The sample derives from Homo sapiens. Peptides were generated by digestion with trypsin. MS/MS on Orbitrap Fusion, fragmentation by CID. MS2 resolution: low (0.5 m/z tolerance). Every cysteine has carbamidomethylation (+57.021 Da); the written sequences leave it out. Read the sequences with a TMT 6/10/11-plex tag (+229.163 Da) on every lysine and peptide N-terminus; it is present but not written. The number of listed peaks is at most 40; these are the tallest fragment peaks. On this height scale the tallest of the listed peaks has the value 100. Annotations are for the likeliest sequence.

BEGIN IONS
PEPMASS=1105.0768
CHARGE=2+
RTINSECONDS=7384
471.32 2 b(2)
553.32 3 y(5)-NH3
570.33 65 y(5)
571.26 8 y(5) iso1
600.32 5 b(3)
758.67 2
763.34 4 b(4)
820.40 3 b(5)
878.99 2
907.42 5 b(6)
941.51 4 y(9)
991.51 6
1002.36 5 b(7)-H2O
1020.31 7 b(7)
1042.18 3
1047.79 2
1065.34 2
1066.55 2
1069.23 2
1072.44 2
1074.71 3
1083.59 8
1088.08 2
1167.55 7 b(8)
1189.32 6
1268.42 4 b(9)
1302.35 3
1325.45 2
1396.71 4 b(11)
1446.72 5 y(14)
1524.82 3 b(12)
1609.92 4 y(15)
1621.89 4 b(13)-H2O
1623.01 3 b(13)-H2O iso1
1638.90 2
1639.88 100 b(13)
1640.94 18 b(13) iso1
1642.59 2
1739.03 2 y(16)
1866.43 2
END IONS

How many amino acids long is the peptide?
Length: 18 residues.

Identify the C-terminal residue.
Arginine, i.e. R.

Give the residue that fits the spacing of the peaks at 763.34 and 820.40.
With a residue mass of 57.02, glycine (G) matches the gap of 57.06.

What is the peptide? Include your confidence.
LQEYGSIFTGAQDPGLQR (near certain, 99%)